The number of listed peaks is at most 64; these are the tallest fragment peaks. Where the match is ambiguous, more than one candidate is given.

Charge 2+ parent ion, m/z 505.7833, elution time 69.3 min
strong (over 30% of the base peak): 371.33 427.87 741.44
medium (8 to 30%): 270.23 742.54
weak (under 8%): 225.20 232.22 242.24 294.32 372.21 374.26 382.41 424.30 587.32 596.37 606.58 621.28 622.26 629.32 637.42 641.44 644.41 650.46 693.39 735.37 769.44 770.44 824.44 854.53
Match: GVLPGPSVER
How sure: 90%
Modifications: none
Theoretical neutral mass: 1009.5556 Da
Precursor error: -3.6 ppm
Share of listed intensity explained: 86%
Backbone bonds with an ion: 4 of 9
Protein: FecR protein domain-containing protein (Bd3031, Q6MIW4)
Residues: 806-815
Species: Bdellovibrio bacteriovorus
Measured neutral mass: 1009.552 Da
Matched peaks: b3+ 270.23, y7++ 371.33, b5+ 424.30, y8++ 427.87, y5+ 587.32, y6+ 644.41, y7+ 741.44, y7+ isotope 742.54

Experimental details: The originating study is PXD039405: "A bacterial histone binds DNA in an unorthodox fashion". The proteins had been digested by trypsin. Fragmentation was carried out by CID. Fragment masses are of low resolution, good to about 0.5 m/z.